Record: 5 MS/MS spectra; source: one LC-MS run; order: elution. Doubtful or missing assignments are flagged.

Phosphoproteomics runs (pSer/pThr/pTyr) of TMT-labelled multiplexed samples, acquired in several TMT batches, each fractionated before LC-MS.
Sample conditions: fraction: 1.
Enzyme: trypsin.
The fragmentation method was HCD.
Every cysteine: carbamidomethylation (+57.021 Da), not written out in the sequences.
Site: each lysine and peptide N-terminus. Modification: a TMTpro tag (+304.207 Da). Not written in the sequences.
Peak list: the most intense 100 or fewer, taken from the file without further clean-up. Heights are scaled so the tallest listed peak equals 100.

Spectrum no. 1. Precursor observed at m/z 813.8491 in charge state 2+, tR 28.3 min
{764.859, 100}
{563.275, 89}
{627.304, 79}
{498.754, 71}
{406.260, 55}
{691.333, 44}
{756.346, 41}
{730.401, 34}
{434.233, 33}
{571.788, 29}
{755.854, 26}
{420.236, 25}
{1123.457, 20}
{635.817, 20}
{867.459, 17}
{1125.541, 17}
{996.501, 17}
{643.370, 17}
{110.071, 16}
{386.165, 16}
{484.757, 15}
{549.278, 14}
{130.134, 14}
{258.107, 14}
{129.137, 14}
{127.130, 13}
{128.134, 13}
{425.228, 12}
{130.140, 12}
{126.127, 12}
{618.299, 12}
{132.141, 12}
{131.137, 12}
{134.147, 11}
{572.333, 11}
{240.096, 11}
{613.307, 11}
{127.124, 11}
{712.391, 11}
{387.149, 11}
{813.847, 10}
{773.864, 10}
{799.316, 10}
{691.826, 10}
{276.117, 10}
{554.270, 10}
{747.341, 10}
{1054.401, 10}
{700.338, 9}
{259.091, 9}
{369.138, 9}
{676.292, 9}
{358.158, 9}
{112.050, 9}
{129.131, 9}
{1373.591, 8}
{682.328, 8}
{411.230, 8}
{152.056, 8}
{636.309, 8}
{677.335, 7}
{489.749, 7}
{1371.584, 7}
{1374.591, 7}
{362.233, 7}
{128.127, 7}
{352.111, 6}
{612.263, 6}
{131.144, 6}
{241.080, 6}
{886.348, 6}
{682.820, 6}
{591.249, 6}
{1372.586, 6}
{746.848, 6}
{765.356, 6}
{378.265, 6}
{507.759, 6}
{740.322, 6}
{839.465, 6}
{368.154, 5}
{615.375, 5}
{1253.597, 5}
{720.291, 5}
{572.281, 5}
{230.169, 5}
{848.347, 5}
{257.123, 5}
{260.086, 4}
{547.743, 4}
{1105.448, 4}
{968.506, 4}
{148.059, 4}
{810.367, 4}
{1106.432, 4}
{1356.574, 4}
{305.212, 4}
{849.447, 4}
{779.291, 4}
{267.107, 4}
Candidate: TPS[Phospho]ASHEEQQE (almost certain)
Modifications: phosphorylation on S3
Share of listed intensity explained: 65%
Assigned peaks: {"764.859": "parent-H3PO4^2", "563.275": "b(8)-H3PO4^2", "627.304": "b(9)-H3PO4^2", "498.754": "b(7)-H3PO4^2", "406.260": "b(1)", "691.333": "b(10)-H3PO4^2", "730.401": "b(5)-H3PO4", "434.233": "b(6)-H3PO4^2", "1123.457": "y(10)-H3PO4", "867.459": "b(6)-H3PO4", "1125.541": "b(8)-H3PO4", "996.501": "b(7)-H3PO4", "643.370": "b(4)-H3PO4", "110.071": "imm(H)", "386.165": "y(3)-H2O", "130.134": "reporter ion", "258.107": "y(2)-H2O", "129.137": "reporter ion", "127.130": "reporter ion", "128.134": "reporter ion", "130.140": "reporter ion", "126.127": "reporter ion", "132.141": "reporter ion", "131.137": "reporter ion", "134.147": "reporter ion", "572.333": "b(3)-H3PO4", "127.124": "reporter ion", "387.149": "y(3)-NH3", "813.847": "parent^2", "799.316": "y(6)", "276.117": "y(2)", "259.091": "y(2)-NH3", "676.292": "b(9)^2", "129.131": "reporter ion", "128.127": "reporter ion", "612.263": "b(8)^2", "131.144": "reporter ion", "886.348": "y(7)", "765.356": "parent-H3PO4^2 iso1", "378.265": "a(1)", "740.322": "b(10)^2", "1253.597": "b(9)-H3PO4", "257.123": "internal-QQ", "547.743": "b(7)^2", "148.059": "y(1)", "810.367": "b(5)-H2O", "305.212": "whole tag", "267.107": "internal-HE"}

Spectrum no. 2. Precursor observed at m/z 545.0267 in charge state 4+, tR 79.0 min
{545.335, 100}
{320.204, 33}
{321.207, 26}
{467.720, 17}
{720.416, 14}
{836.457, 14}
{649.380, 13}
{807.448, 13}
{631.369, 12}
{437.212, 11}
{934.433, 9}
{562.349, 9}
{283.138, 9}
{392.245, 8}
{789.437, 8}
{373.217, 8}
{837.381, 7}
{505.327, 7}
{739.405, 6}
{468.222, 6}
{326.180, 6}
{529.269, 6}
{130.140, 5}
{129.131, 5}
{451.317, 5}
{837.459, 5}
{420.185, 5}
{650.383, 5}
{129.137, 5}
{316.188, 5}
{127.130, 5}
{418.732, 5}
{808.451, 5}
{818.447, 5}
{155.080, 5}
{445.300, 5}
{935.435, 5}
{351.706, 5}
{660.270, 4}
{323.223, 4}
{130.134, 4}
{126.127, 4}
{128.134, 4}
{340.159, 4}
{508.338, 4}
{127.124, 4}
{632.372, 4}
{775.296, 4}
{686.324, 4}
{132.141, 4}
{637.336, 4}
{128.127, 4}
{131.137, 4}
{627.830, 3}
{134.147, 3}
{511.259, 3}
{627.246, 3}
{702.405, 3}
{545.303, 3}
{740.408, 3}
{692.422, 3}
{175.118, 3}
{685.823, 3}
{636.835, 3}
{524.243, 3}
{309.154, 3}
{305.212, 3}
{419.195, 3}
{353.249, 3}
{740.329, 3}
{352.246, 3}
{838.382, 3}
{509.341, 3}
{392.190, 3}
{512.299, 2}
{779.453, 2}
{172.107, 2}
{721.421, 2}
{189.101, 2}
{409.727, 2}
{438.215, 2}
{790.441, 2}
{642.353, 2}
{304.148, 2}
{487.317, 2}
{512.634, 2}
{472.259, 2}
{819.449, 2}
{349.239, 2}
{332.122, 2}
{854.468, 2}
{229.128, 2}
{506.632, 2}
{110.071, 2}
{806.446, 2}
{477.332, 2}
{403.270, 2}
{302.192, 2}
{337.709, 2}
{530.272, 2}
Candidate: SIGSASPGPGQPPLSS[Phospho]PTR (more likely than not) / SIGSASPGPGQPPLS[Phospho]SPTR (less likely) / SLGSASPGPGQPPLS[Phospho]SPTR (less likely)
Assigned peaks (best match): {"467.720": "y(8)^2", "720.416": "b(5)", "836.457": "y(8)-H3PO4", "649.380": "b(4)", "807.448": "b(6)", "631.369": "b(4)-H2O", "437.212": "internal-PGPGQ", "934.433": "y(8)", "562.349": "b(3)", "283.138": "internal-PGQ", "392.245": "b(1)", "789.437": "b(6)-H2O", "373.217": "y(3)", "837.381": "y(7)", "505.327": "b(2)", "739.405": "y(7)-H3PO4", "468.222": "y(8)^2 iso1", "529.269": "y(5)-H3PO4", "130.140": "reporter ion", "129.131": "reporter ion", "837.459": "y(8)-H3PO4 iso1", "650.383": "b(4) iso1", "129.137": "reporter ion", "127.130": "reporter ion", "418.732": "y(8)-H3PO4^2", "808.451": "b(6) iso1", "155.080": "internal-PG", "935.435": "y(8) iso1", "130.134": "reporter ion", "126.127": "reporter ion", "128.134": "reporter ion", "340.159": "internal-GPGQ", "127.124": "reporter ion", "632.372": "b(4)-H2O iso1", "686.324": "y(13)^2 iso1", "132.141": "reporter ion", "637.336": "y(13)-H3PO4^2 iso1", "128.127": "reporter ion", "131.137": "reporter ion", "134.147": "reporter ion", "627.246": "y(5)", "702.405": "b(5)-H2O", "740.408": "y(7)-H3PO4 iso1", "692.422": "a(5)", "175.118": "y(1)", "685.823": "y(13)^2", "636.835": "y(13)-H3PO4^2", "309.154": "internal-PGPG", "305.212": "whole tag", "419.195": "y(7)^2", "740.329": "y(6)", "838.382": "y(7) iso1", "779.453": "a(6)", "721.421": "b(5) iso1", "438.215": "internal-PGPGQ iso1", "790.441": "b(6)-H2O iso1", "642.353": "y(6)-H3PO4", "487.317": "b(2)-H2O", "477.332": "a(2)", "530.272": "y(5)-H3PO4 iso1"}

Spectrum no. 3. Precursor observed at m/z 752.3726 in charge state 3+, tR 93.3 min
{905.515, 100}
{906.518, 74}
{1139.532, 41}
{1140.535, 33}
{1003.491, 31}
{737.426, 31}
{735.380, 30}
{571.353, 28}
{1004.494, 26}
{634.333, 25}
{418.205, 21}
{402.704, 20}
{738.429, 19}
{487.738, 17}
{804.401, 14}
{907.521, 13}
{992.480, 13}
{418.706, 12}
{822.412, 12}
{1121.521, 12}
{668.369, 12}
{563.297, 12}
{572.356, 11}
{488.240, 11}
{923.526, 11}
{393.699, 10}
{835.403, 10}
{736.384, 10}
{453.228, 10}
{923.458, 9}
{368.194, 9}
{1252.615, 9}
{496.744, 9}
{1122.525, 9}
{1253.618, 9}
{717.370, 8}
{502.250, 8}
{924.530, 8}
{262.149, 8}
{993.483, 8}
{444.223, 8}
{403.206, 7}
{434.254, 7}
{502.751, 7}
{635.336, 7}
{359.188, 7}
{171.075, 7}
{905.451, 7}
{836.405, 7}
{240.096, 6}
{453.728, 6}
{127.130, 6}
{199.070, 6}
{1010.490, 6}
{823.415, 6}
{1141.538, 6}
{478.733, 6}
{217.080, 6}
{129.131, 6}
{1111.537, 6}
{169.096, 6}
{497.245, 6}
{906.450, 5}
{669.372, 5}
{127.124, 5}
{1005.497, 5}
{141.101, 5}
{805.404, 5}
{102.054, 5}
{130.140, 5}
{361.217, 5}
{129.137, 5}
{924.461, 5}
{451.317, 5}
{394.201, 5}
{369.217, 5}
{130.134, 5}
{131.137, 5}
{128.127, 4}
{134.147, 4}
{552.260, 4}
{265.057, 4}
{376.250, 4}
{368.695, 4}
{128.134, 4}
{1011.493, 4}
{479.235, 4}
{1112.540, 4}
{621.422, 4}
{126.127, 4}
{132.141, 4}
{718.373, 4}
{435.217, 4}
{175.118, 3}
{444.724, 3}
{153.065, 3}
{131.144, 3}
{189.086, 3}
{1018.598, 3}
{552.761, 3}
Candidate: EEATSTSEIPAPS[Phospho]PIVSR (almost certain)
Modifications: phosphorylation on S13
Share of listed intensity explained: 81%
Assigned peaks: {"905.515": "y(9)-H3PO4", "906.518": "y(9)-H3PO4 iso1", "1139.532": "b(8)", "1140.535": "b(8) iso1", "1003.491": "y(9)", "737.426": "y(7)-H3PO4", "735.380": "b(4)", "571.353": "y(5)", "1004.494": "y(9) iso1", "634.333": "b(3)", "418.205": "y(7)^2", "738.429": "y(7)-H3PO4 iso1", "804.401": "b(5)-H2O", "907.521": "y(9)-H3PO4 iso2", "992.480": "b(7)-H2O", "418.706": "y(7)^2 iso1", "822.412": "b(5)", "1121.521": "b(8)-H2O", "668.369": "y(13)-H3PO4^2", "563.297": "b(2)", "572.356": "y(5) iso1", "835.403": "y(7)", "736.384": "b(4) iso1", "923.458": "b(6)", "1252.615": "b(9)", "1122.525": "b(8)-H2O iso1", "1253.618": "b(9) iso1", "717.370": "b(4)-H2O", "502.250": "y(9)^2", "262.149": "y(2)", "993.483": "b(7)-H2O iso1", "434.254": "b(1)", "502.751": "y(9)^2 iso1", "635.336": "b(3) iso1", "171.075": "internal-TS-H2O", "905.451": "b(6)-H2O", "836.405": "y(7) iso1", "127.130": "reporter ion", "199.070": "internal-SE-H2O", "1010.490": "b(7)", "823.415": "b(5) iso1", "1141.538": "b(8) iso2", "217.080": "internal-SE", "129.131": "reporter ion", "1111.537": "a(8)", "169.096": "internal-PA", "906.450": "b(6)-H2O iso1", "127.124": "reporter ion", "1005.497": "y(9) iso2", "141.101": "internal-PA-CO", "805.404": "b(5)-H2O iso1", "102.054": "imm(E)", "130.140": "reporter ion", "361.217": "y(3)", "129.137": "reporter ion", "924.461": "b(6) iso1", "369.217": "y(7)-H3PO4^2", "130.134": "reporter ion", "131.137": "reporter ion", "128.127": "reporter ion", "134.147": "reporter ion", "265.057": "internal-PS[Phospho]", "128.134": "reporter ion", "1011.493": "b(7) iso1", "1112.540": "a(8) iso1", "126.127": "reporter ion", "132.141": "reporter ion", "718.373": "b(4)-H2O iso1", "175.118": "y(1)", "131.144": "reporter ion", "189.086": "internal-TS", "1018.598": "y(10)-H3PO4"}

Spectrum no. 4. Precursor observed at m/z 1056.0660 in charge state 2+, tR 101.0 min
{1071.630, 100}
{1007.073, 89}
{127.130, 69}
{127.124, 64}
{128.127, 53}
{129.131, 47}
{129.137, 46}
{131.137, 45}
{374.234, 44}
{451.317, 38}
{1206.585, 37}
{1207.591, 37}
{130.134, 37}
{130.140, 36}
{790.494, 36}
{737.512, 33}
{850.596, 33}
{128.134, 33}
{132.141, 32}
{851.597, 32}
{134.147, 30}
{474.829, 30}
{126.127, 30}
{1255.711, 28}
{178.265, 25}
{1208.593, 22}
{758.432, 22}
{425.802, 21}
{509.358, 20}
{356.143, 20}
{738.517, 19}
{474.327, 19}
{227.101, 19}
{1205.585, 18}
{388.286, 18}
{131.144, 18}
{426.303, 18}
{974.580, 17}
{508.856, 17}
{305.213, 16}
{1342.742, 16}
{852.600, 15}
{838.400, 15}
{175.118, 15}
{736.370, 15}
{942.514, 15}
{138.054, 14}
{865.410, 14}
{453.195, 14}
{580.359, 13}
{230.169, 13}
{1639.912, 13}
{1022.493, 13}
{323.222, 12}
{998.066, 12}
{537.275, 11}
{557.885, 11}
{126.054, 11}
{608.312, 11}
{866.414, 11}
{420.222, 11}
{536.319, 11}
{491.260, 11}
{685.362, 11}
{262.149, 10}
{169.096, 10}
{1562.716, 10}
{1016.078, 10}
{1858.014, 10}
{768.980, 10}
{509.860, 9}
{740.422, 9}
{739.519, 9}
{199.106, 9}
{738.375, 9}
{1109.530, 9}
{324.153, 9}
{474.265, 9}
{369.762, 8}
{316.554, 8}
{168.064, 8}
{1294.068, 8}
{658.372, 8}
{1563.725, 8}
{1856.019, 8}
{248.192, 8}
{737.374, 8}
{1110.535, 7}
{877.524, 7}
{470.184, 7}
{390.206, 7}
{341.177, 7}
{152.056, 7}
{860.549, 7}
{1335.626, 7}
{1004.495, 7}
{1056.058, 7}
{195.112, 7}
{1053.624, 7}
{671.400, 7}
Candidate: S[Phospho]PSLSPSPPSPIEK (about even) / S[Phospho]PSLSPSPPSPLEK (about even)
Assigned peaks (best match): {"1071.630": "y(7)", "1007.073": "parent-H3PO4^2", "127.130": "reporter ion", "127.124": "reporter ion", "128.127": "reporter ion", "129.131": "reporter ion", "129.137": "reporter ion", "131.137": "reporter ion", "451.317": "y(1)", "130.134": "reporter ion", "130.140": "reporter ion", "790.494": "y(4)", "128.134": "reporter ion", "132.141": "reporter ion", "134.147": "reporter ion", "126.127": "reporter ion", "1255.711": "y(9)", "758.432": "b(5)-H3PO4", "131.144": "reporter ion", "974.580": "y(6)", "305.213": "whole tag", "1342.742": "y(10)", "838.400": "b(5)-H2O", "942.514": "b(7)-H3PO4", "580.359": "y(2)", "1639.912": "y(13)", "536.319": "y(7)^2", "877.524": "y(5)", "1056.058": "parent^2", "1053.624": "y(7)-H2O", "671.400": "b(4)-H3PO4"}

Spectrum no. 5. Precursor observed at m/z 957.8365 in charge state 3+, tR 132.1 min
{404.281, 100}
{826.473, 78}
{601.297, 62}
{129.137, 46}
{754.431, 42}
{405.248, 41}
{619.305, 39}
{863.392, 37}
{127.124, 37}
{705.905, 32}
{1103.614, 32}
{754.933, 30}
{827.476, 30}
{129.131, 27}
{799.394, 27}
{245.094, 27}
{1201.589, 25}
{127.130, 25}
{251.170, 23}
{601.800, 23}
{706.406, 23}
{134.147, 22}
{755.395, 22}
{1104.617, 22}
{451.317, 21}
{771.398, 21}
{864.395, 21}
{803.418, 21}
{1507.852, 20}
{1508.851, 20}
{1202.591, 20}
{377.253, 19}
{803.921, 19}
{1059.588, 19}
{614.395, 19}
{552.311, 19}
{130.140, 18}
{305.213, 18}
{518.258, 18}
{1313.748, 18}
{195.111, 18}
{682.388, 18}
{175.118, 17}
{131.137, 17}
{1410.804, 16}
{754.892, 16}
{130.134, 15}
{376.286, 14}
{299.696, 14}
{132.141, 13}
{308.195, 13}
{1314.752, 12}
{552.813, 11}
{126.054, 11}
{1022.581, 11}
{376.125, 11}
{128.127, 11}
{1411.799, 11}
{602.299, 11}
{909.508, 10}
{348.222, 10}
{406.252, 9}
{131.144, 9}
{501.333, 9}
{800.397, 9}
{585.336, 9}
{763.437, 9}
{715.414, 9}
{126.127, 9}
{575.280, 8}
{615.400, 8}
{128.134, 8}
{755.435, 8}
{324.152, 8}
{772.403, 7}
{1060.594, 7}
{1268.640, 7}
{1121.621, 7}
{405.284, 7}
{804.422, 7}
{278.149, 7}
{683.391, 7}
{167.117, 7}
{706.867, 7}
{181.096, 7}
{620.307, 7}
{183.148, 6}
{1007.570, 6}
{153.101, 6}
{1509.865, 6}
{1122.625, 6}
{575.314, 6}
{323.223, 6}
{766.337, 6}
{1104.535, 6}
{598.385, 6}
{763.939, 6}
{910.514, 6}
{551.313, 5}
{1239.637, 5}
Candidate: VPPPPETPM[Oxidation]PPPLPPT[Phospho]PDQVIVR (almost certain)
Modifications: oxidation on M9 and phosphorylation on T16
Share of listed intensity explained: 77%
Assigned peaks: {"404.281": "b(1)", "826.473": "y(7)", "601.297": "y(10)^2", "129.137": "reporter ion", "754.431": "y(14)-H3PO4^2", "405.248": "internal-PPPL", "619.305": "internal-PPPPET", "127.124": "reporter ion", "705.905": "y(13)-H3PO4^2", "1103.614": "y(10)-H3PO4", "754.933": "y(14)-H3PO4^2 iso1", "827.476": "y(7) iso1", "129.131": "reporter ion", "245.094": "internal-PM[Oxidation]", "1201.589": "y(10)", "127.130": "reporter ion", "601.800": "y(10)^2 iso1", "706.406": "y(13)-H3PO4^2 iso1", "134.147": "reporter ion", "755.395": "y(13)^2 iso1", "1104.617": "y(10)-H3PO4 iso1", "803.418": "y(14)^2", "1507.852": "y(14)-H3PO4", "1508.851": "y(14)-H3PO4 iso1", "1202.591": "y(10) iso1", "803.921": "y(14)^2 iso1", "614.395": "y(5)", "552.311": "y(10)-H3PO4^2", "130.140": "reporter ion", "305.213": "whole tag", "518.258": "internal-PPPPE", "1313.748": "y(12)-H3PO4", "195.111": "internal-PP", "175.118": "y(1)", "131.137": "reporter ion", "1410.804": "y(13)-H3PO4", "754.892": "y(13)^2", "130.134": "reporter ion", "376.286": "a(1)", "132.141": "reporter ion", "308.195": "internal-PPL", "1314.752": "y(12)-H3PO4 iso1", "552.813": "y(10)-H3PO4^2 iso1", "1022.581": "b(7)", "376.125": "internal-PPT[Phospho]", "128.127": "reporter ion", "1411.799": "y(13)-H3PO4 iso1", "602.299": "y(10)^2 iso2", "909.508": "y(8)-H3PO4", "406.252": "internal-PPPL iso1", "131.144": "reporter ion", "501.333": "b(2)", "126.127": "reporter ion", "615.400": "y(5) iso1", "128.134": "reporter ion", "755.435": "y(14)-H3PO4^2 iso2", "324.152": "internal-PPE", "405.284": "b(1) iso1", "804.422": "y(14)^2 iso2", "167.117": "internal-PP-CO", "620.307": "internal-PPPPET iso1", "1509.865": "y(14)-H3PO4 iso2", "1104.535": "y(9)", "598.385": "b(3)", "910.514": "y(8)-H3PO4 iso1"}